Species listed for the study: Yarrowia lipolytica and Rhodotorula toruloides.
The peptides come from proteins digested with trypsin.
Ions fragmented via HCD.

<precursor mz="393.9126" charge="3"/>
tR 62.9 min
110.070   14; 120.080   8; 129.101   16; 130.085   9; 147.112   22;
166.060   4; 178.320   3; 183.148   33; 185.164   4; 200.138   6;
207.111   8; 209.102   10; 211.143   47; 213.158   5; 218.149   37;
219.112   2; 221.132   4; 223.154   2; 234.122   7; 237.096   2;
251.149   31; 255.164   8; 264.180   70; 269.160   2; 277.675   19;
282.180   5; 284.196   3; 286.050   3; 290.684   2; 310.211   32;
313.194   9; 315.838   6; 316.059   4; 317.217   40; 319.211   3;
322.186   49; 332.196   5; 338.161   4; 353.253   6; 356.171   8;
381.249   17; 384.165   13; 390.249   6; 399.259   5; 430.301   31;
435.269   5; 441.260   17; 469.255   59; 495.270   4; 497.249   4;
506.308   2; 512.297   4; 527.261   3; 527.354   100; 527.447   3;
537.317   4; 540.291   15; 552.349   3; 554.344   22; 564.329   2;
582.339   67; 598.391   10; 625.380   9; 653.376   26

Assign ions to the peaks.
110.070 Imm-H, 120.080 Imm-F, 129.101 y1-H2O, 130.085 y1-NH3, 147.112 y1, 183.148 int. PL-CO, 185.164 int. LV-CO, 200.138 y2-H2O, 209.102 int. HA, 211.143 int. PL, 213.158 int. LV, 218.149 y2, 219.112 int. AF, 223.154 a2, 251.149 b2, 264.180 y5²⁺, 282.180 int. LAP, 284.196 int. LVA, 310.211 int. PLV, 317.217 y3, 322.186 b3, 332.196 int. AFL, 356.171 int. HAF, 381.249 int. APLV, 430.301 y4, 441.260 a4, 469.255 b4, 527.354 y5, 554.344 a5, 564.329 b5-H2O, 582.339 b5, 598.391 y6, 625.380 a6, 653.376 b6

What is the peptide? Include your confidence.
LHAFLAPLVAK
Confidence: confident
Alternatives: n/a

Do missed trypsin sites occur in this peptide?
Count: 0.